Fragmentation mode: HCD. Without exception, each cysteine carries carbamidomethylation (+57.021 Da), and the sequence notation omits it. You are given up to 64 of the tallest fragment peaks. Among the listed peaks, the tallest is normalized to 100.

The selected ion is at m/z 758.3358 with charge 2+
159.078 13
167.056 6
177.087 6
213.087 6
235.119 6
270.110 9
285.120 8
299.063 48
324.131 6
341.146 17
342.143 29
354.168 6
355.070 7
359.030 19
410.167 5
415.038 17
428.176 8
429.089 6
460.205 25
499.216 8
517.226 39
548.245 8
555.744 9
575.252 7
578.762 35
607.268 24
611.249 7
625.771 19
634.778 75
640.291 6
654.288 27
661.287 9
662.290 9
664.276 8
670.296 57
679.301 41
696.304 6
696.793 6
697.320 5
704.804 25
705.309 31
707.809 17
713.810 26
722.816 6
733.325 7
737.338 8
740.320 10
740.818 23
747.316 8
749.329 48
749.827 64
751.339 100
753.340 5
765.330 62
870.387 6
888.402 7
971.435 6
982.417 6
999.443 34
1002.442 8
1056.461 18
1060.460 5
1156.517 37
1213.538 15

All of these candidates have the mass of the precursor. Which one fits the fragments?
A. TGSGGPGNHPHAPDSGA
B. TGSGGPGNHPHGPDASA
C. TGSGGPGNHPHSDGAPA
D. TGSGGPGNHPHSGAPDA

Answer: B, TGSGGPGNHPHGPDASA. b and y ions that find a matching peak: 15 for A, 20 for B, 15 for C and 15 for D.

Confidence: 99%
Ion assignments:
159.078: b2
177.087: y2
213.087: int. PD
235.119: int. HP
270.110: int. GPD
285.120: b4-H2O
341.146: int. GPDA
342.143: b5-H2O
460.205: y5
499.216: y6-H2O
517.226: y6
578.762: y12^2
607.268: y13^2
611.249: b8-NH3
625.771: b14-H2O^2
634.778: b14^2
654.288: y7
661.287: b15-H2O^2
670.296: b15^2
679.301: y15^2
704.804: b16-H2O^2
705.309: b16-H2O^2 13C
707.809: y16^2
713.810: b16^2
733.325: y8-H2O
737.338: a9
747.316: b9-H2O
749.329: precursor-H2O^2
749.827: precursor-NH3^2
751.339: y8
765.330: b9
870.387: y9-H2O
888.402: y9
982.417: b11-NH3
999.443: b11
1002.442: y10
1056.461: b12
1156.517: y12
1213.538: y13